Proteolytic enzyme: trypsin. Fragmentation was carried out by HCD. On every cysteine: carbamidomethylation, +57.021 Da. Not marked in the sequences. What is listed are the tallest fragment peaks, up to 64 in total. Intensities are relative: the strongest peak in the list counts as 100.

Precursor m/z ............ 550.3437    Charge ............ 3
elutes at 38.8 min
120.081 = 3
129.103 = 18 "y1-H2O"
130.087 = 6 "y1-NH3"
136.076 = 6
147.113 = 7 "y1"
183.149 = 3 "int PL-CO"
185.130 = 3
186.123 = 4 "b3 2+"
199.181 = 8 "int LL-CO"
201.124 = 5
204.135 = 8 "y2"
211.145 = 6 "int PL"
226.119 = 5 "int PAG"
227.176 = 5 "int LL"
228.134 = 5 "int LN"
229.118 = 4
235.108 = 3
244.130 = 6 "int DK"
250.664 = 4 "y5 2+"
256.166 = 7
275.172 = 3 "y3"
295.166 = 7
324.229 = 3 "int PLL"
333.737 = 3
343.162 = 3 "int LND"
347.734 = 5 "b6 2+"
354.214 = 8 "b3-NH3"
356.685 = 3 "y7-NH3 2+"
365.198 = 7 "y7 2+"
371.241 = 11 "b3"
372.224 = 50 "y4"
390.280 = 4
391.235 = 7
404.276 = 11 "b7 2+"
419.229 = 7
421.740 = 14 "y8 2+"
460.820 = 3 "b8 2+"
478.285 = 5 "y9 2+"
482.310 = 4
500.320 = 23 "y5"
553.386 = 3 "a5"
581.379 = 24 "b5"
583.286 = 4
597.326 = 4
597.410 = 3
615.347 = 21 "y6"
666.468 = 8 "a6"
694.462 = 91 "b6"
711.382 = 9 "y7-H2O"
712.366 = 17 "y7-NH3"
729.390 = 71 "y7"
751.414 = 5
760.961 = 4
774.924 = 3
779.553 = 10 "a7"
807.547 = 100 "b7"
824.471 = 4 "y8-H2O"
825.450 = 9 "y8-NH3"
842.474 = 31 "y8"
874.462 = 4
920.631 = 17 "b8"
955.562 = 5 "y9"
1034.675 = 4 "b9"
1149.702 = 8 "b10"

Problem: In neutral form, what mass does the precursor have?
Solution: It comes to 1648.009 Da, via (m/z − 1.00728) × 3.

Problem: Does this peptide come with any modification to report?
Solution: No reportable modification.

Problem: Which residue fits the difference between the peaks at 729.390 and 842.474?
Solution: Gap: 113.084 | Match: leucine or isoleucine (L/I) | Residue mass: 113.084

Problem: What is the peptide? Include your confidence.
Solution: ITRPLLLLNDKPAGK - near certain, 99%

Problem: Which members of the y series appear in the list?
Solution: y1, y2, y3, y4, y5, y6, y7, y8 and y9.